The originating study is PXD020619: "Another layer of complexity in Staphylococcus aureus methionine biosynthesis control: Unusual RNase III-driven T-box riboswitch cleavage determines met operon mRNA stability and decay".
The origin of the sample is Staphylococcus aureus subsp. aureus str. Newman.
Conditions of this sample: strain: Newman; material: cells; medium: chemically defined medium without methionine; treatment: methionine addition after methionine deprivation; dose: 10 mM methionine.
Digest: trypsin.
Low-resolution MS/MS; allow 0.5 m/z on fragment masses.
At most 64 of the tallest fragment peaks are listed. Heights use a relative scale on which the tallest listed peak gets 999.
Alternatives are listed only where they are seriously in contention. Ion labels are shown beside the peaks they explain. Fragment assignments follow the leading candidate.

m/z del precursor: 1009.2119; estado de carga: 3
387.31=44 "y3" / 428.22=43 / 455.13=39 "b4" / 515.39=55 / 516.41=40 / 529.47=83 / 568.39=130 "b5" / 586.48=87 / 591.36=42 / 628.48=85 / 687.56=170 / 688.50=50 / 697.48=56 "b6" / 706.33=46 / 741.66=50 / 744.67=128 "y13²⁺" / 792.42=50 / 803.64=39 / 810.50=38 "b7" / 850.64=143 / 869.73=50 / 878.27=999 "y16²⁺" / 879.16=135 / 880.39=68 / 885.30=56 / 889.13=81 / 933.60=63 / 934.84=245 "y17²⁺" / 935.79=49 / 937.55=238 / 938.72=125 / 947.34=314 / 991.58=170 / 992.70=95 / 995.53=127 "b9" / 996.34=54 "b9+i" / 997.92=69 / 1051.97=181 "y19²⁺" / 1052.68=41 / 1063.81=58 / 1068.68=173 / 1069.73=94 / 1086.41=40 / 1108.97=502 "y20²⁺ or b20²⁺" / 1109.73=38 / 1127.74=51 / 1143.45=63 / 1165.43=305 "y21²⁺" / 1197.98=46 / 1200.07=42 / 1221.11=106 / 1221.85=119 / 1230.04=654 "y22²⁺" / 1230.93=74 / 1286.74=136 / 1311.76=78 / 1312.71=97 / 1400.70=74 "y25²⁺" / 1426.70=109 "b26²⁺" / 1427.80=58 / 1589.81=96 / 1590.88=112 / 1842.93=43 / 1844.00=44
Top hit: (+26)-LSNNIEINAYIPGIGHNLQEHSVVLVR
Confidence: 85%
Mods: an acetaldehyde adduct on the N-terminus
Matched intensity: 47%
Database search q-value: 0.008
From protein: Small ribosomal subunit protein uS12 (rpsL, A6QEJ7)
Precursor neutral mass: 3024.614 Da
Order taken from the database: L1-S2, P12-I14, G15-V24, L25-V26